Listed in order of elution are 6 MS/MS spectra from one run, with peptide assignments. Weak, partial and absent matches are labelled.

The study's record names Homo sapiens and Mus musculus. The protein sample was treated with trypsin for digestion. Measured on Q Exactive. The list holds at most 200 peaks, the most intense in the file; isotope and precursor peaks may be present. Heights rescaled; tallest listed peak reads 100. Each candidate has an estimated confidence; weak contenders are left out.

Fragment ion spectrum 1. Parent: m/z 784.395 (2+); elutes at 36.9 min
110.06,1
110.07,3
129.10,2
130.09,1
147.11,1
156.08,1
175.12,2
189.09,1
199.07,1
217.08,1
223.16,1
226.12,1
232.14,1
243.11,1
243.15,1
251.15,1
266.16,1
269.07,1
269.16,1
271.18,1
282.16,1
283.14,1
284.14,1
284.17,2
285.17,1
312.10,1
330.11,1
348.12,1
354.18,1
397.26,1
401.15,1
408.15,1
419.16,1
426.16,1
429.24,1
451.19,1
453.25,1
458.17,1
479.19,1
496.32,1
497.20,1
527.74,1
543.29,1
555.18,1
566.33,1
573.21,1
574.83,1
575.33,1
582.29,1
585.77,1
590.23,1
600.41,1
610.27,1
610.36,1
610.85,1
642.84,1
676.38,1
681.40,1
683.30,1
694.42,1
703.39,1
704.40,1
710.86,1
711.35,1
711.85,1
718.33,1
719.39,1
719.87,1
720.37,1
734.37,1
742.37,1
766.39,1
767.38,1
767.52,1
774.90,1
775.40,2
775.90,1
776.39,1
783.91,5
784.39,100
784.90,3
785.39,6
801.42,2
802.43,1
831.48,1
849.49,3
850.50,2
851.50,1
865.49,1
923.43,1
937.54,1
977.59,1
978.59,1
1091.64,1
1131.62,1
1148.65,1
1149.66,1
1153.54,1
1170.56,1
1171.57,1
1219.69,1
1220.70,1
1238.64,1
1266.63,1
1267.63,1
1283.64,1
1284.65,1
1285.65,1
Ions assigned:
147.11,y1 +K
284.17,y2 +H
397.26,y3 +L
496.32,y4 +V
681.40,y6 +NA
849.49,y8 +PA
977.59,y9 +K
1091.64,y10 +N
1148.65,y11 +G
574.83,y11++
1219.69,y12 +A
610.36,y12++
719.39,y14++ +SM
217.08,b2 +ES
348.12,b3 +M
419.16,b4 +A
590.23,b6 +GN
718.33,b7 +K
1170.56,b12
585.77,b12++
1283.64,b13 +L
710.86,b14++ +H
129.10,y1-H2O
130.09,y1-NH3
266.16,y2-H2O
1131.62,y11-NH3
199.07,b2-H2O
330.11,b3-H2O
401.15,b4-H2O
458.17,b5-H2O
573.21,b6-NH3
527.74,b11-NH3++
1153.54,b12-NH3
1266.63,b13-NH3
189.09,a2
774.90,prec-H2O++
775.40,prec-NH3++
223.16,LH-CO internal
243.11,AGN internal
243.15,NK internal
251.15,LH internal
283.14,PAN internal
354.18,PANA internal
566.33,PANAVL internal
110.07,immonium H
284.14,PAN internal isotope
285.17,y2 isotope
575.33,y11++ isotope
711.35,b14++ isotope
711.85,b14++ 2nd isotope
850.50,y8 isotope
851.50,y8 2nd isotope
978.59,y9 isotope
1149.66,y11 isotope
1171.57,b12 isotope
1267.63,b13-NH3 isotope
1284.65,b13 isotope
1285.65,b13 2nd isotope
Call: ESMAGNKPANAVLHK at M+1 - 90%
Elemental formula: C66H111N21O21S
Stretches of unproven order: P8-A9, N10-A11

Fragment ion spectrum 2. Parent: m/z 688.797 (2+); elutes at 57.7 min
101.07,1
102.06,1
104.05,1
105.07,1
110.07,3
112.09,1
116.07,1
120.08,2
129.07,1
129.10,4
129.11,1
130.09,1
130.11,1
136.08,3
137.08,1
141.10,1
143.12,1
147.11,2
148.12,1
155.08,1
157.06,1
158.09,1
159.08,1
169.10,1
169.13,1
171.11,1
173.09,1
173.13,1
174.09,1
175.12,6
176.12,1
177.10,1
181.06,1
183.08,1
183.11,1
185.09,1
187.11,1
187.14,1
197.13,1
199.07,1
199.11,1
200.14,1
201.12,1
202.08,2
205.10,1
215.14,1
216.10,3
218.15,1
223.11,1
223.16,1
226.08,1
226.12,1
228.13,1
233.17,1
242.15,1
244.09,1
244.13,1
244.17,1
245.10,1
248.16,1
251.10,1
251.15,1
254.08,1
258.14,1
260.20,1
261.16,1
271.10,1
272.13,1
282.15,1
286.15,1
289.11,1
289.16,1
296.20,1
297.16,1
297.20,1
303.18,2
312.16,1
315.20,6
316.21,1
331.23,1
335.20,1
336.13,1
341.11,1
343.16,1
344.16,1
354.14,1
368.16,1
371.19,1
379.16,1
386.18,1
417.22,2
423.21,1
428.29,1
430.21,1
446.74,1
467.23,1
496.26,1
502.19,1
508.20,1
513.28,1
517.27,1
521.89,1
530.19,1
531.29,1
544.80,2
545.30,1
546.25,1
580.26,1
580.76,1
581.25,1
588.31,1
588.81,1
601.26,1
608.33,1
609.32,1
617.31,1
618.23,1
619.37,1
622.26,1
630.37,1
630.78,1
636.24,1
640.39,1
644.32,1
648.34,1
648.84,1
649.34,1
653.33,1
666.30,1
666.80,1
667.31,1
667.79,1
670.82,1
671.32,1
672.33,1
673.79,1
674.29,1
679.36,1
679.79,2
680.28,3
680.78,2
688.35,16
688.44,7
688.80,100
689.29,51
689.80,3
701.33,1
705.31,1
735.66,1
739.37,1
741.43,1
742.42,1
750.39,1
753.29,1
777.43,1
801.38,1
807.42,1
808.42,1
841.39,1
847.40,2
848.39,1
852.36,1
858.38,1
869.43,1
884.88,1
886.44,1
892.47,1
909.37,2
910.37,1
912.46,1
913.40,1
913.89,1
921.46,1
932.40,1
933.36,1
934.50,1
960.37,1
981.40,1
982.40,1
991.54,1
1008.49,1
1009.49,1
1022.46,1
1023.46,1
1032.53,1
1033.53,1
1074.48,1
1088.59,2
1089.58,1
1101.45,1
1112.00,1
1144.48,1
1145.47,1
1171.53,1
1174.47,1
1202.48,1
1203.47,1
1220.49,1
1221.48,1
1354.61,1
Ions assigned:
175.12,y1 +R
289.16,y2 +N
417.22,y3 +Q
847.40,y7
581.25,y9++ +YE[Cation:Na]
216.10,b2 +SQ
379.16,b3 +Y
530.19,b4 +E[Cation:Na]
960.37,b8
1202.48,b10 +QN
158.09,y1-NH3
272.13,y2-NH3
981.40,y8-NH3
1144.48,y9-NH3
199.07,b2-NH3
679.79,prec-H2O++
680.28,prec-NH3++
688.80,prec++
101.07,immonium Q
102.06,immonium E
104.05,immonium M
112.09,immonium R-NH3
136.08,immonium Y
137.08,immonium Y isotope
176.12,y1 isotope
680.78,prec-NH3++ isotope
689.29,prec++ isotope
689.80,prec++ 2nd isotope
982.40,y8-NH3 isotope
1145.47,y9-NH3 isotope
Call: SQYEVMAEQNR, carrying a sodium ion in place of a proton (+21.982 Da) at an undetermined site - 90%
Protein's organism: Homo sapiens

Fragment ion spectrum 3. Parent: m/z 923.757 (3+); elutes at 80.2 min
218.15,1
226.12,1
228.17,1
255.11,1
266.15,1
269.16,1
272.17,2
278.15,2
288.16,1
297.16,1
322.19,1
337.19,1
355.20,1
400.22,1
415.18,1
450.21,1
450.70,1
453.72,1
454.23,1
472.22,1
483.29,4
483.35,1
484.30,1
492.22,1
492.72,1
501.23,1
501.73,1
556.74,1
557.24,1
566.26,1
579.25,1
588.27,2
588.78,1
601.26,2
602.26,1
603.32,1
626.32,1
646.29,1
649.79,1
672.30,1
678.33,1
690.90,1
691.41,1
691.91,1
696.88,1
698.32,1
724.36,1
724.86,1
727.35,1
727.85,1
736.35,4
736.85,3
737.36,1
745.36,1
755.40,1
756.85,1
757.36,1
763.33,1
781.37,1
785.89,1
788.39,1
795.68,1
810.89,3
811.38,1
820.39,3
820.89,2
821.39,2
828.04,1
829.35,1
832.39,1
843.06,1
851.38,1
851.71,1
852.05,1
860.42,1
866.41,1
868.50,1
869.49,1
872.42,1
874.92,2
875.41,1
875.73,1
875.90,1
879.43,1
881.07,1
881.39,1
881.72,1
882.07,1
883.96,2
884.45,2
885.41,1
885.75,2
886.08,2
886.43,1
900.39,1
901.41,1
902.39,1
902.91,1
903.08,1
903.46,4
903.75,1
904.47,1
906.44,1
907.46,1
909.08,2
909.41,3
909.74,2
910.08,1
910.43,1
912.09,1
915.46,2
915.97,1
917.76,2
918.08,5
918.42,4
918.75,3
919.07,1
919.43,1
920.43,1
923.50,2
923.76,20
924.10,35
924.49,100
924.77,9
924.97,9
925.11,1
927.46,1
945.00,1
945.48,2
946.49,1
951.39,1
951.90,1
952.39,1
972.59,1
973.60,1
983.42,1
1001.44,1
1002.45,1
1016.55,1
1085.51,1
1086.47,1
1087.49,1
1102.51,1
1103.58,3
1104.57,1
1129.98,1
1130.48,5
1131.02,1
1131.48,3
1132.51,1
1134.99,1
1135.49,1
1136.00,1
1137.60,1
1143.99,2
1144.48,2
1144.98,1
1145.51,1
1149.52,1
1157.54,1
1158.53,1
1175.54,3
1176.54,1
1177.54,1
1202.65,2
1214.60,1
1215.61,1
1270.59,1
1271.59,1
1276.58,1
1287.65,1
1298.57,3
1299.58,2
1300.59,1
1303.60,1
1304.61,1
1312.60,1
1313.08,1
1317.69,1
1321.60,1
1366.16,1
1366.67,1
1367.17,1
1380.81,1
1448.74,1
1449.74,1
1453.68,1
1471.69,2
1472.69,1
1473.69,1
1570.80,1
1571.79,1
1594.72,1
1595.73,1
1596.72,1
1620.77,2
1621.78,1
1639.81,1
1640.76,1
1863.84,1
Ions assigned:
218.15,y2 +AK
483.29,y5 +PPA
755.40,y8 +GSQ
868.50,y9 +L
1175.54,y12 +PGD[Cation:K]
588.27,y12++
1303.60,y14 +GA
1471.69,y16 +PA
736.35,y16++
1639.81,y18 +PA
820.39,y18++
1149.52,y24++
472.22,b4
601.26,b5 +E
698.32,b6 +P
829.35,b7 +M
415.18,b7++
900.39,b8 +A
450.70,b8++
1001.44,b9 +T
501.23,b9++
1130.48,b10 +E
1298.57,b12 +PA
649.79,b12++
1594.72,b16
951.39,b19++ +PGD[Cation:K]
1143.99,b23++
1276.58,b26++ +PPA
1157.54,y12-H2O
1158.53,y12-NH3
1453.68,y16-H2O
727.35,y16-H2O++
727.85,y16-NH3++
811.38,y18-H2O++
255.11,b2-NH3
983.42,b9-H2O
492.22,b9-H2O++
556.74,b10-H2O++
1134.99,b23-H2O++
917.76,prec-H2O+++
918.08,prec-NH3+++
923.76,prec+++
226.12,QP internal
266.15,PAP internal
297.16,APAG internal
337.19,PAPA internal
484.30,y5 isotope
492.72,b9-H2O++ isotope
501.73,b9++ isotope
557.24,b10-H2O++ isotope
588.78,y12++ isotope
602.26,b5 isotope
736.85,y16++ isotope
737.36,y16++ 2nd isotope
820.89,y18++ isotope
821.39,y18++ 2nd isotope
869.49,y9 isotope
918.42,prec-NH3+++ isotope
918.75,prec-NH3+++ 2nd isotope
924.10,prec+++ isotope
1002.45,b9 isotope
1131.48,b10 isotope
1135.49,b23-H2O++ isotope
1136.00,b23-H2O++ 2nd isotope
1144.48,b23++ isotope
1144.98,b23++ 2nd isotope
1176.54,y12 isotope
1177.54,y12 2nd isotope
1299.58,b12 isotope
1304.61,y14 isotope
1472.69,y16 isotope
1473.69,y16 2nd isotope
1595.73,b16 isotope
1596.72,b16 2nd isotope
Call: DRAEEPMATEPAPAGAPGDLGSQPPAAK + a potassium ion in place of a proton (+37.956 Da) (site open) - 40%; else something else - 60%

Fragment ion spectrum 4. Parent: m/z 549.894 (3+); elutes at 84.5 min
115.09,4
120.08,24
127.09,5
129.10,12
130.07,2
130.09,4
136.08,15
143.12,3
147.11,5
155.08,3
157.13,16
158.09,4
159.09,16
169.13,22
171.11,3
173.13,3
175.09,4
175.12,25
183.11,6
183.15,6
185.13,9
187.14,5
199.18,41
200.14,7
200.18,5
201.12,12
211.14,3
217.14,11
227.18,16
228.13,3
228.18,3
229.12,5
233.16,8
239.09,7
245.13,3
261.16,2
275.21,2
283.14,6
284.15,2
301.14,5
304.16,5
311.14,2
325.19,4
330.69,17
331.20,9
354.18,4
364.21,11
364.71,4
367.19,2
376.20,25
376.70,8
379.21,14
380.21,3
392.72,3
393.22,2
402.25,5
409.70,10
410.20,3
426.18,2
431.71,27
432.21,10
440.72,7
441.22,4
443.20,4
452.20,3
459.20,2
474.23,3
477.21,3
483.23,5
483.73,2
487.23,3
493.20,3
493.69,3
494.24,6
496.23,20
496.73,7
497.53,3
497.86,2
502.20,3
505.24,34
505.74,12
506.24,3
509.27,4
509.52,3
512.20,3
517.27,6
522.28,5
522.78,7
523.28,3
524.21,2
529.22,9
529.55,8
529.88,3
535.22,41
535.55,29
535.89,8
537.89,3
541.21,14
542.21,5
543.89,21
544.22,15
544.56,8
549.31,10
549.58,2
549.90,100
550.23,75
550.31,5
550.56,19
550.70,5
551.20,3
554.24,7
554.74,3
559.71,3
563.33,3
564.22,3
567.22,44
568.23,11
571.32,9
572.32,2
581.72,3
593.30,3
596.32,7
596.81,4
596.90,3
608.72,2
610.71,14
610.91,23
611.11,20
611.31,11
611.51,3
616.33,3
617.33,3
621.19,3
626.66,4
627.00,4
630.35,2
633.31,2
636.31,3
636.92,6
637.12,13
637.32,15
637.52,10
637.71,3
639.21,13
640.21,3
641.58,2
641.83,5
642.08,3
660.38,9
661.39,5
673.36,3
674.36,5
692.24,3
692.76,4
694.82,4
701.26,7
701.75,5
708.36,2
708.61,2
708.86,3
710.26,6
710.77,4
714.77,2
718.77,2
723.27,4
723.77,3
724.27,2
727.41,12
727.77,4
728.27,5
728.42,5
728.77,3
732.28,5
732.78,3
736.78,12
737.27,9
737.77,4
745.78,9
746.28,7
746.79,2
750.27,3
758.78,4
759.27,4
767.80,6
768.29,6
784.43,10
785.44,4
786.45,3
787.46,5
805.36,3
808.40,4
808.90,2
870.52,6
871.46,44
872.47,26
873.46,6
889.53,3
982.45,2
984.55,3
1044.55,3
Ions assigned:
175.12,y1 +R
379.21,y3 +GF
494.24,y4 +D
376.20,y6++ +TR
440.72,y7++ +E
505.24,y8++ +E
581.72,y9++ +D[Cation:Ca]
732.28,y11++ +WD
767.80,y12++ +A
512.20,y12+++
185.13,b2 +IA
639.21,b5 +WDD[Cation:Ca]
158.09,y1-NH3
633.31,y5-NH3
367.19,y6-H2O++
431.71,y7-H2O++
496.23,y8-H2O++
723.27,y11-H2O++
621.19,b5-H2O
157.13,a2
543.89,prec-H2O+++
549.90,prec+++
120.08,immonium F
159.09,immonium W
376.70,y6++ isotope
380.21,y3 isotope
432.21,y7-H2O++ isotope
441.22,y7++ isotope
496.73,y8-H2O++ isotope
505.74,y8++ isotope
506.24,y8++ 2nd isotope
544.22,prec-H2O+++ isotope
544.56,prec-H2O+++ 2nd isotope
550.23,prec+++ isotope
550.56,prec+++ 2nd isotope
640.21,b5 isotope
723.77,y11-H2O++ isotope
724.27,y11-H2O++ 2nd isotope
732.78,y11++ isotope
Call: IAWDDEETRDGFR, carrying a calcium ion in place of two protons (+37.947 Da) at an undetermined site - 90%

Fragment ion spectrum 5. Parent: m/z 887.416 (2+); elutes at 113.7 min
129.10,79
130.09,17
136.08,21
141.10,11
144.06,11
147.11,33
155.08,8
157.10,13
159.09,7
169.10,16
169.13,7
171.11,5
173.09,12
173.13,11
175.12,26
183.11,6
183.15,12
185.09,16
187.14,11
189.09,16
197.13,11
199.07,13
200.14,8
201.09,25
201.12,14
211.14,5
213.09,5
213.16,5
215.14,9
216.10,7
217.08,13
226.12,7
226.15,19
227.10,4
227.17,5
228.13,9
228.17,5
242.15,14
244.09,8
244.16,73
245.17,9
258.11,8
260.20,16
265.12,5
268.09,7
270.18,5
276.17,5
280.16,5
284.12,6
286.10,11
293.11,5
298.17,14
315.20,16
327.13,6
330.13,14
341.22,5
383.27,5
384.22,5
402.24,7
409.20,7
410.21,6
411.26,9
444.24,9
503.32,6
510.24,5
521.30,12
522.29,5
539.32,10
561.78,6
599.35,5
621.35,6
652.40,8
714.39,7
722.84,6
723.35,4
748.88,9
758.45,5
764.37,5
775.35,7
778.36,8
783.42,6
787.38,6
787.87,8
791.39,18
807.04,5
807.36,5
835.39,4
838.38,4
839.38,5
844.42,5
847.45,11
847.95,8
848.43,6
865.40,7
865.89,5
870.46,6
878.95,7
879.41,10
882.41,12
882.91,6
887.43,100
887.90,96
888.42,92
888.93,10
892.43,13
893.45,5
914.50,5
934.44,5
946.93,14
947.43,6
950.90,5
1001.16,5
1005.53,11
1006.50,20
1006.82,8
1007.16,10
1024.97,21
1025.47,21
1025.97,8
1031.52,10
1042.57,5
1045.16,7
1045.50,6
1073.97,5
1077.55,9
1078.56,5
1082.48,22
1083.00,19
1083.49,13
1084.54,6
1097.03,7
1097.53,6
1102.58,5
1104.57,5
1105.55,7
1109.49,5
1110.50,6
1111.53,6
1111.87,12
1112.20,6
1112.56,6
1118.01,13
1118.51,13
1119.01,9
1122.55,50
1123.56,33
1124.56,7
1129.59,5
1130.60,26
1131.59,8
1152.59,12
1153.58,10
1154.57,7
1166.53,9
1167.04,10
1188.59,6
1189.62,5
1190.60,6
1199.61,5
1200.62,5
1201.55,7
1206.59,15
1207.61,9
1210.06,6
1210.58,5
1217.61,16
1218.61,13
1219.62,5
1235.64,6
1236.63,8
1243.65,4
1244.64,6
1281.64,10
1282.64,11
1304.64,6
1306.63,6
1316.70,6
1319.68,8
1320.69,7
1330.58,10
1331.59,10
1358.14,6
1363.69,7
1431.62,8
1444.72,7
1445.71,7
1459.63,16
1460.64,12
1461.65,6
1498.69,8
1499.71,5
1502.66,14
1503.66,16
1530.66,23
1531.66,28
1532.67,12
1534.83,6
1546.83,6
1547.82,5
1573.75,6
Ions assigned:
147.11,y1 +K
244.16,y2 +P
315.20,y3 +A
444.24,y4 +E
791.39,y7 +PVE[Cation:Na]
892.43,y8 +T
1005.53,y9 +L
1152.59,y10 +F
1281.64,y11 +E
1444.72,y12 +Y
722.84,y12++
1573.75,y13 +E
787.38,y13++
201.09,b2 +AE
330.13,b3 +E
1330.58,b11
1459.63,b12 +E
1530.66,b13 +A
129.10,y1-H2O
130.09,y1-NH3
226.15,y2-H2O
298.17,y3-NH3
778.36,y13-H2O++
173.09,a2
1502.66,a13
411.26,LTPV internal
136.08,immonium Y
245.17,y2 isotope
723.35,y12++ isotope
1282.64,y11 isotope
1331.59,b11 isotope
1460.64,b12 isotope
1503.66,a13 isotope
1531.66,b13 isotope
Call: AEEYEFLTPVEEAPK plus a sodium ion in place of a proton (+21.982 Da), site not determined - 90%
Protein's organism: Homo sapiens

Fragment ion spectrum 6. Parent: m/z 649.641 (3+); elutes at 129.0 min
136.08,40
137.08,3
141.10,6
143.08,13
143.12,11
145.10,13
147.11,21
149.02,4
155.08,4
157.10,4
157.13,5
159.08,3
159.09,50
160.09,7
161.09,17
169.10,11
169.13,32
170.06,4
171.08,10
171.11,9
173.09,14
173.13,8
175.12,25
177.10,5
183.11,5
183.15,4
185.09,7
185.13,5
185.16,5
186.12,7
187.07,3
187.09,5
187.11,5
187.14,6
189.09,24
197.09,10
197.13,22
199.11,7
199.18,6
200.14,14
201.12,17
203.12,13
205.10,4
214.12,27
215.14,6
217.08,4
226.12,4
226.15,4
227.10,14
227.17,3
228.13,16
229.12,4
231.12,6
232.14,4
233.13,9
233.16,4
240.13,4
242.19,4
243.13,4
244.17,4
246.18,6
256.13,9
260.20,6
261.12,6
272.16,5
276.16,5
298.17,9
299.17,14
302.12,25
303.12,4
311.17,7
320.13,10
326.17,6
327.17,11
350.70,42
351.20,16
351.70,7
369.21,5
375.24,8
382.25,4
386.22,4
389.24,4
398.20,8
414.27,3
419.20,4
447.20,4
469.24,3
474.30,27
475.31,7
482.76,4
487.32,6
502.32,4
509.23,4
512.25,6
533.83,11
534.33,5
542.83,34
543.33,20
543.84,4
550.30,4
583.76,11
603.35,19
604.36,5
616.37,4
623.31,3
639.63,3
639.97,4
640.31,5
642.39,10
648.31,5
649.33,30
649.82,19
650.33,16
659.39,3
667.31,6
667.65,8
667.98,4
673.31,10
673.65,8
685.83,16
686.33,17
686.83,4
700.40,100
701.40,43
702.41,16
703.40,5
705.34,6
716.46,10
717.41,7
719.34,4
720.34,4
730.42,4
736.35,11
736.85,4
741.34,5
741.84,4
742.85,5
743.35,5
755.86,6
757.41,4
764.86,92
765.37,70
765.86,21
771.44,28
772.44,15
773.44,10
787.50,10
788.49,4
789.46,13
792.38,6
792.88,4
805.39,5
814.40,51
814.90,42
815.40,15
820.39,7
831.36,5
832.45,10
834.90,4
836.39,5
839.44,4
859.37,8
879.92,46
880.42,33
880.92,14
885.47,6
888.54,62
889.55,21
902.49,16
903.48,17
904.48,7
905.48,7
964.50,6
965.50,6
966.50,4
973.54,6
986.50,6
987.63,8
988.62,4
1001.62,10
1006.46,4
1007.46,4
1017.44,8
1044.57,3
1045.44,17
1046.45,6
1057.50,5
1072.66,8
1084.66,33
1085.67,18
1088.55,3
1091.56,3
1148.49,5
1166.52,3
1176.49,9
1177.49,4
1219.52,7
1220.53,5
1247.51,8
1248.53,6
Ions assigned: -
Call: unknown